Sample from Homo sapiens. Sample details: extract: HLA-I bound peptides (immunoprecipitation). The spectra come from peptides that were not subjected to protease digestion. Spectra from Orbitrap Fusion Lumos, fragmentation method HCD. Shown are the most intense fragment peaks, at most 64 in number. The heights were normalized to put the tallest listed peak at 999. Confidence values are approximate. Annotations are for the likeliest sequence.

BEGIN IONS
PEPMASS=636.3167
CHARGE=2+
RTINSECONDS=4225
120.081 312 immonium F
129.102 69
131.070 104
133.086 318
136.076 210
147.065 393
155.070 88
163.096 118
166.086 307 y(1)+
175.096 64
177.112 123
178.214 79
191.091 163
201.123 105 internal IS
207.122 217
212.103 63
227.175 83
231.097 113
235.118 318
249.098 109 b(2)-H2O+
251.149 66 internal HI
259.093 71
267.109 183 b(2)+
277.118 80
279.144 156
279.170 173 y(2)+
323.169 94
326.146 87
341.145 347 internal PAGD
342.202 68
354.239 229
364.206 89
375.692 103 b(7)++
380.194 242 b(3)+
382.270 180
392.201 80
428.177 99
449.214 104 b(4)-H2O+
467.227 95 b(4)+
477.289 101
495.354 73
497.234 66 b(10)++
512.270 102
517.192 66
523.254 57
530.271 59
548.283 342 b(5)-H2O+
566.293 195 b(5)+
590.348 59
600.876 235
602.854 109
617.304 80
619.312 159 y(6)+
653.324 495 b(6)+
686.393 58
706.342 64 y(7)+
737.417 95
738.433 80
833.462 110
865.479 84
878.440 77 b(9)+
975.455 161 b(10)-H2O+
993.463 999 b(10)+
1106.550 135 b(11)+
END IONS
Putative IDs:
1. EHISVSPAGDLF	0.99
Molecular formula: C57H86N14O19; Calculated mass: 1270.6194 Da; Mass error: -0.4 ppm; Share of listed intensity explained: 49%; Bond coverage: 9 of 11; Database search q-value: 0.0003; Organism: Homo sapiens